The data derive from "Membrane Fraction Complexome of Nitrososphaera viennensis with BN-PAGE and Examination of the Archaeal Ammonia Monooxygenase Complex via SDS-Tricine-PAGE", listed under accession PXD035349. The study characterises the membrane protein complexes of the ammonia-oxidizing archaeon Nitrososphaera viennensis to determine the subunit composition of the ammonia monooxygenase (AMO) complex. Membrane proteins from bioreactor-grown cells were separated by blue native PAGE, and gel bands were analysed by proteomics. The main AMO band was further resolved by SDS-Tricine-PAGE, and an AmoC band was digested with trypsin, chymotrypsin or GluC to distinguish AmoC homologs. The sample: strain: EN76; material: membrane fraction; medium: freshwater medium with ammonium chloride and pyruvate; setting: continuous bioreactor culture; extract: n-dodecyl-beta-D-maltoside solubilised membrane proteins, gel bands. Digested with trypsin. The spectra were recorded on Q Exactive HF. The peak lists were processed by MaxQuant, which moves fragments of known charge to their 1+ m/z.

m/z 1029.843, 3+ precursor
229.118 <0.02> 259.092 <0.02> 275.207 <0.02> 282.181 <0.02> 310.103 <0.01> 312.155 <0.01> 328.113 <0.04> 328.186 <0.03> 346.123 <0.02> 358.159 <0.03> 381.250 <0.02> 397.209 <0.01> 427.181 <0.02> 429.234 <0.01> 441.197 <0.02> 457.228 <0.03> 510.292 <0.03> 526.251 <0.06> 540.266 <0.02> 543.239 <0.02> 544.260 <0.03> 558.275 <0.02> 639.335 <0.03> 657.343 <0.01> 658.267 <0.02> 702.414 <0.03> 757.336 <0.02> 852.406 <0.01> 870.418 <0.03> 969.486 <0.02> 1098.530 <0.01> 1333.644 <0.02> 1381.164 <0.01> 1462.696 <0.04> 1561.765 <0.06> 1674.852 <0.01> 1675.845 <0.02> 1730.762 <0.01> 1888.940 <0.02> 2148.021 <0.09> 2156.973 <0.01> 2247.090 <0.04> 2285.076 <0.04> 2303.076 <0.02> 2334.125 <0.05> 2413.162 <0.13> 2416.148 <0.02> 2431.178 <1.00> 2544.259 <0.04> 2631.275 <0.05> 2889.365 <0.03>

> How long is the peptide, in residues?
Its length is 28 residues.

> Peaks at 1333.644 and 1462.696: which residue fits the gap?
Peak-to-peak difference 129.052; matches glutamate (E), residue mass 129.043.

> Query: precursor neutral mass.
The m/z less the proton mass (1.00728), all multiplied by 3, is 3086.507 Da.

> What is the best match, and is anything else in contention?
- VVEESIPSVGSDDVIVEC[Carbamidomethyl]NKNDAEQVKK [99%]

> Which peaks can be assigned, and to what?
229.118 = int(VE) | 259.092 = int(EE) | 275.207 = y2 | 328.113 = int(EES-H2O) | 328.186 = b3 | 346.123 = int(EES) | 358.159 = int(VEE) | 429.234 = a4 | 457.228 = b4 | 526.251 = b5-H2O | 543.239 = int(PSVGSD) | 544.260 = b5 | 639.335 = b6-H2O | 657.343 = b6 | 702.414 = y6 | 1333.644 = y11 | 1462.696 = y12 | 1561.765 = y13 | 1674.852 = y14 | 1675.845 = y14 13C | 1888.940 = y16 | 2148.021 = y19 | 2247.090 = y20 | 2334.125 = y21 | 2413.162 = y22-H2O | 2431.178 = y22 | 2544.259 = y23 | 2631.275 = y24 | 2889.365 = y26

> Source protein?
A-type ATP synthase subunit E (atpE, A0A060HIZ5), residues 113 to 140.

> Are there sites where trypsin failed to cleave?
2 altogether: after K20 and K27.

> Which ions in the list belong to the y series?
y2, y6, y11, y12, y13, y14, y16, y19, y20, y21, y22, y23, y24 and y26.

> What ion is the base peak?
Identity of m/z 2431.178: y22 - the last 22 residues (PSVGSDDVIVECNKNDAEQVKK), charge 1+.